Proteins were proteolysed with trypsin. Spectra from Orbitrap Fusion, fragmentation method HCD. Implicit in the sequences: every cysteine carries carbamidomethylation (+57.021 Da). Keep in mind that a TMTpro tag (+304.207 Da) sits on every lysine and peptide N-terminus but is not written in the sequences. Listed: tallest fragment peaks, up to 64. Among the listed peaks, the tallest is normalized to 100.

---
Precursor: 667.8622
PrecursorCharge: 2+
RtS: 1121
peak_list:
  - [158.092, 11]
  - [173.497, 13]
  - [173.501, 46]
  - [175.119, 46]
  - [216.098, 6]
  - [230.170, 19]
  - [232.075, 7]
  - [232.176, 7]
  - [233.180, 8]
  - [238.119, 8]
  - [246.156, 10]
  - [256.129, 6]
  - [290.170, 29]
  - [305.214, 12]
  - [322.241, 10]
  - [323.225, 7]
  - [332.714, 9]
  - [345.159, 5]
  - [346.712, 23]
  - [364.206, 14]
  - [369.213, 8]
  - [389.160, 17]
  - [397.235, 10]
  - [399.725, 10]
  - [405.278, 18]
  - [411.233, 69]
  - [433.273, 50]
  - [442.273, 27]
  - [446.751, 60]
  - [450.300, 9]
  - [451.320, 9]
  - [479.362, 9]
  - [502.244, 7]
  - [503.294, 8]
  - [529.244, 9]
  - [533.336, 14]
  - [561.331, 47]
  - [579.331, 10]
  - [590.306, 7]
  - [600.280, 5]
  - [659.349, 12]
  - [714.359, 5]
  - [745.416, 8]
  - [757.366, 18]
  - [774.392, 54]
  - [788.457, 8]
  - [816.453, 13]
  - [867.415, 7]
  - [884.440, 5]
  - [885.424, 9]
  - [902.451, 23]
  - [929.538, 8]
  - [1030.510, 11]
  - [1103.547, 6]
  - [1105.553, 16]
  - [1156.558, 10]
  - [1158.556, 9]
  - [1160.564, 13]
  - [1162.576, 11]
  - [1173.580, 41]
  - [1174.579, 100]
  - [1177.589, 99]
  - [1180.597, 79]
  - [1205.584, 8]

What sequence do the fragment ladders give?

The precursor's neutral mass is 1333.710 Da, given m/z 667.8622 and charge 2+.

The y series is read from the C-terminus and starts from water plus a proton (19.018):
y1 175.119: +156.101 = R
y2 246.156: +71.037 = A
y(n) 590.306: +344.150 = residues left unassigned
y(n) 774.392: +184.086 = a gap that may be P + S (this step gives no order)
y(n) 902.451: +128.059 = Q
MH+ exceeds the last y ion by 432.27, corresponding to Q with the terminal +304.21

b ions, from the N-terminus, starting at a proton (1.007):
b1 433.273: +432.266 = Q with the terminal +304.21
b2 561.331: +128.058 = Q
b4 745.416: +184.085 = a gap that may be P + S (this step gives no order)
b5 816.453: +71.037 = A
b6 929.538: +113.085 = L/I
MH+ less water exceeds the last b ion by 387.17, corresponding to residues left unassigned

Across the two ladders, b 929.538 to the complement of y 246.156: 160.03 = C(+57.02)

Putting the steps together: QQ{184.085}ALCAR. This is not a full sequence. Mass does not tell L from I, so L stands for either.

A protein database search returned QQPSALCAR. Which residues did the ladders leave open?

- PS: calculated 184.085, observed 184.085
The peptide's calculated mass is 1333.710 Da.

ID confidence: 99%
Assignments: 774.392 is y7, 433.273 is b1, 561.331 is b2, 175.119 is y1, 902.451 is y8, 757.366 is y7-17, 405.278 is a1, 389.160 is y3-17, 533.336 is a2, 816.453 is b5, 659.349 is parent-17^2, 305.214 is whole tag, 158.092 is y1-17, 246.156 is y2, 885.424 is y8-17, 529.244 is int(PSALC), 929.538 is b6, 369.213 is int(PSAL), 238.119 is int(PSA-18), 788.457 is a5, 745.416 is b4, 502.244 is y4-17, 590.306 is y5, 256.129 is int(PSA), 884.440 is y8-18, 600.280 is int(PSALCA), 345.159 is int(ALC)